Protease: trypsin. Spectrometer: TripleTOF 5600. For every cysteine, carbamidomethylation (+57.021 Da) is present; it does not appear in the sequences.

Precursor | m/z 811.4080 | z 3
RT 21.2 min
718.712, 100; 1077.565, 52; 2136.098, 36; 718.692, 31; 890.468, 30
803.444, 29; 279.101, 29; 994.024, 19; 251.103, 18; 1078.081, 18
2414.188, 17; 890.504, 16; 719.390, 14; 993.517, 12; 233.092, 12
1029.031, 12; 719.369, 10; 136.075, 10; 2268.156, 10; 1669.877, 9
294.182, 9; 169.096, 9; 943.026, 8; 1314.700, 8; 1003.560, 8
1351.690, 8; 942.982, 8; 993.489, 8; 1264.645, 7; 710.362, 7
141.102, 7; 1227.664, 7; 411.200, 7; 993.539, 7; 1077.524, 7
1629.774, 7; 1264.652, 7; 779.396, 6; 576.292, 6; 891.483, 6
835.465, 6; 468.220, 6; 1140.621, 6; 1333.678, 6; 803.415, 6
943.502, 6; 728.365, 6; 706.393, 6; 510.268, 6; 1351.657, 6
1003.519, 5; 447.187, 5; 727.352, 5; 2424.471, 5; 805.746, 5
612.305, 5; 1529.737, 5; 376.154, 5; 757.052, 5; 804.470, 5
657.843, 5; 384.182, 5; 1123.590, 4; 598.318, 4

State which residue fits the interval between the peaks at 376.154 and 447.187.
Difference 71.033, in line with alanine (A) (residue mass 71.037).

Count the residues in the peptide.
Number of residues: 22.

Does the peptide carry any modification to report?
No reportable modification.

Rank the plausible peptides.
YDPATNTLEISSHLSPGQQVFK
Confidence in the match: 99%

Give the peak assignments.
y2 = 294.182 | y6 = 706.393 | y7 = 803.444 | y8 = 890.468 | y9 = 1003.560 | y10 = 1140.621 | y11 = 1227.664 | y12 = 1314.700 | y12^2 = 657.843 | y15 = 1669.877 | y15^2 = 835.465 | y17^2 = 942.982 | y18^2 = 993.517 | y19^2 = 1029.031 | y20^2 = 1077.565 | y20^3 = 718.712 | y21^3 = 757.052 | b2 = 279.101 | b3 = 376.154 | b4 = 447.187 | b15 = 1629.774 | y10-NH3 = 1123.590 | y20-H2O = 2136.098 | a2 = 251.103 | parent-NH3^3 = 805.746 | PA-CO internal = 141.102 | PA internal = 169.096 | PGQQ internal = 411.200 | PGQQV internal = 510.268 | PATNTL internal = 598.318 | Y immonium = 136.075 | y18^2 iso1 = 994.024